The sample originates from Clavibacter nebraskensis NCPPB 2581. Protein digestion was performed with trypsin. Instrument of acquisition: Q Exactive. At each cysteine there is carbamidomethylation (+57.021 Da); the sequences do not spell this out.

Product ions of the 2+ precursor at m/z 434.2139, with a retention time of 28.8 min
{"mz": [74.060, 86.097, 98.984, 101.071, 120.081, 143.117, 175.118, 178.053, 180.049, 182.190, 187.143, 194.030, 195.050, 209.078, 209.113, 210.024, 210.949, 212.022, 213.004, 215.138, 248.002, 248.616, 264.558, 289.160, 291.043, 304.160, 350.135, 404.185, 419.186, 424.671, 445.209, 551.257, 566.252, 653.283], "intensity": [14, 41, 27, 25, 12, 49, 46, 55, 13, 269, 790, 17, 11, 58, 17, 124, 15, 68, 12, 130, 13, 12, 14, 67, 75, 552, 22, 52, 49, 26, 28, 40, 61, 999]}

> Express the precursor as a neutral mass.
Using (m/z − 1.00728) × 2, the mass is 866.413 Da.

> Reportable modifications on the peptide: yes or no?
Nope.

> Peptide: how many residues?
It has 7 residues.

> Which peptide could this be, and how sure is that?
#1 TLSFDER [99%]

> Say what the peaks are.
74.060 a1, 86.097 Imm-L/I, 120.081 Imm-F, 175.118 y1, 187.143 a2, 215.138 b2, 304.160 y2, 350.135 int SFD, 419.186 y3, 566.252 y4, 653.283 y5

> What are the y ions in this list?
y1, y2, y3, y4 and y5.

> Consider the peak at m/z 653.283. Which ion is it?
The ion y5 accounts for m/z 653.283: the last 5 residues (SFDER), charge 1+.

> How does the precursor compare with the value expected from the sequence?
Calculation gives m/z 434.2140, hence an error of -0.2 ppm.

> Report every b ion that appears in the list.
b2.